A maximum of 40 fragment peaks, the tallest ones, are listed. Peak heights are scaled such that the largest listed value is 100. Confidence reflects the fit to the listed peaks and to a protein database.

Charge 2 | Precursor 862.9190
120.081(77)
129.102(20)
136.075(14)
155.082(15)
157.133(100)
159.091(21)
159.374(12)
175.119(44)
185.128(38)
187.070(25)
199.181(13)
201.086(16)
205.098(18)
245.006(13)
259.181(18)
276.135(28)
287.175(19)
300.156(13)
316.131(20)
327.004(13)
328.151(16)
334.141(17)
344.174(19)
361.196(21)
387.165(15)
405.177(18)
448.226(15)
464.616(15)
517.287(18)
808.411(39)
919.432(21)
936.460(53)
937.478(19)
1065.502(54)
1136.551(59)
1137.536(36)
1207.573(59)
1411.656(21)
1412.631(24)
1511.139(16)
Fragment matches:
  175.119 y1 +R
  361.196 y2 +W
  517.287 y4 +GV
  808.411 y7 +GSF
  936.460 y8 +Q
  1065.502 y9 +E
  1136.551 y10 +A
  1207.573 y11 +A
  1411.656 y13 +GF
  185.128 b2 +AL
  344.174 y2-NH3
  919.432 y8-NH3
  157.133 a2
  187.070 int. EG
  201.086 int. AE
  205.098 int. GF
  276.135 int. GFA
  300.156 int. LEG
  316.131 int. EGF-H2O
  334.141 int. EGF
  405.177 int. EGFA
  120.081 F immonium
  159.091 W immonium
Candidates, best first:
1) ALEGFAAEQGSFGVWR	99%
Formula: C79H113N21O23
Mass error: -4.9 ppm
Share of listed intensity explained: 73%
Bond coverage: 10 of 15
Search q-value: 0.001
From protein: SMP-30/Gluconolactonase/LRE-like region domain-containing protein (NFIA_095630, A1DAQ3)
Residues: 124-139

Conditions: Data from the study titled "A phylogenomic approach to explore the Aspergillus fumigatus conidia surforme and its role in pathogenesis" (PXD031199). Experimental condition: material: conidial surface peptides (trypsin shaving); medium: potato dextrose agar. Protease used: trypsin. Spectrometer: Q Exactive HF.